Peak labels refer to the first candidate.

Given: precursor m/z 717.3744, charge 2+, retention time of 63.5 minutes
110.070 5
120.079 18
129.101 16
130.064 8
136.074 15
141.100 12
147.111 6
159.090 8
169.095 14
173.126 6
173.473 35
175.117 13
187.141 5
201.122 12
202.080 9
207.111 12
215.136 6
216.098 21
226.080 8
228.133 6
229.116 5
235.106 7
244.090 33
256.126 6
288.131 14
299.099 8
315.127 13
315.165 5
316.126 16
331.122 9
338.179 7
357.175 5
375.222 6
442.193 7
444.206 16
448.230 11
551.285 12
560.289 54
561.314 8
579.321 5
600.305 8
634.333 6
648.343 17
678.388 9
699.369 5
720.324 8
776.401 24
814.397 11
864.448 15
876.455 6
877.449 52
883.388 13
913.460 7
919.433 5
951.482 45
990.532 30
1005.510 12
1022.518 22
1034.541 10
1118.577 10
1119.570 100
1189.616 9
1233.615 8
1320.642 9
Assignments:
* 173.126 = a2
* 175.117 = y1
* 187.141 = int. LT-CO
* 201.122 = b2
* 202.080 = int. SN
* 215.136 = int. LT
* 216.098 = int. QS
* 226.080 = int. NE-H2O
* 244.090 = int. NE
* 315.165 = b3
* 331.122 = int. SNE
* 357.175 = int. NEL
* 444.206 = b4
* 448.230 = y3
* 551.285 = y9-H2O++
* 560.289 = y9++
* 561.314 = y4
* 648.343 = y5
* 776.401 = y6
* 877.449 = y7
* 990.532 = y8
* 1119.570 = y9
* 1233.615 = y10
* 1320.642 = y11
Candidates:
- ISNELTQSIC(cam)LR 0.99
PTMs: carbamidomethylation on C10
Matched intensity: 51%
Neutral mass: 1432.734 Da
Likely interfering peptide: WEPASGEVLQYR (2+), giving b2 316.126, y2 338.179, y4 579.321, y5 678.388, y7 864.448, y8 951.482, y9 1022.518

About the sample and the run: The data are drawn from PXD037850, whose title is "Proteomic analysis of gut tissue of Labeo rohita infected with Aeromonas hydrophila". Organism: Labeo rohita. Experimental condition: material: intestine tissue; treatment: vehicle (PBS injection); time: 48 hours post infection. Digestion of the proteins employed trypsin. The mass spectrometer used was Orbitrap Fusion, with HCD as the fragmentation method.